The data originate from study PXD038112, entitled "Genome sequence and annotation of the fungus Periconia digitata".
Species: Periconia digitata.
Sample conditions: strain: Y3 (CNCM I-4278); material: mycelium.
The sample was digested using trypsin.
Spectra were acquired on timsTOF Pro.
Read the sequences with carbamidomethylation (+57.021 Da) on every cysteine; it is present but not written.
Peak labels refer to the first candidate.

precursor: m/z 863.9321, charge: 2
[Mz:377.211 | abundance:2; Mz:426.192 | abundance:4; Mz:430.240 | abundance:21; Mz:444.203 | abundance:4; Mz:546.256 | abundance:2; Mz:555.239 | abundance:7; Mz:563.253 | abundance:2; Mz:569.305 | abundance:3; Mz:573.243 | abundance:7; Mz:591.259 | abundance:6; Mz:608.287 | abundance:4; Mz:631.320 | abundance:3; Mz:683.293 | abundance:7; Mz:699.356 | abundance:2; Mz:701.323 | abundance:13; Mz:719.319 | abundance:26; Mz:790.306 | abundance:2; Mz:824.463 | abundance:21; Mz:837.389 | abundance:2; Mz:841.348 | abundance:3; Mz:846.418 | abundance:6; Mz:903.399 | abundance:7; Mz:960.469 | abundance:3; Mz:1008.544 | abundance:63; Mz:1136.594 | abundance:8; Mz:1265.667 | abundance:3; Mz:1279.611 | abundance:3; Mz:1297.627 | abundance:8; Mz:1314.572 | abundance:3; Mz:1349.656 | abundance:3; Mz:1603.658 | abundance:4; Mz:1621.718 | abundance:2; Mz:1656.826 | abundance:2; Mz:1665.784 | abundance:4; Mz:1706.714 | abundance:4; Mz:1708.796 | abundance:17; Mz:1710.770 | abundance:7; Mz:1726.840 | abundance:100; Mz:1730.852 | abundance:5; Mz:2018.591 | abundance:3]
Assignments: y3 at 430.240; b5-H2O at 444.203; b6-H2O at 573.243; b6 at 591.259; b7 at 719.319; y7 at 824.463; b9 at 903.399; y9 at 1008.544; y10 at 1136.594; y11 at 1265.667; b13-H2O at 1279.611; b13 at 1297.627; y12-NH3 at 1349.656
Candidate peptides:
1) ASTTTEQPSPPTVPWK (prob. 90%)
Modifications: none
Theoretical neutral mass: 1725.8574 Da
Matched intensity: 45%
Bonds covered: 5 of 15
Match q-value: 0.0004
Protein: DUF1783-domain-containing protein (PDIGIT_LOCUS11771, A0A9W4UME2)
Termini: one end was not made by the enzyme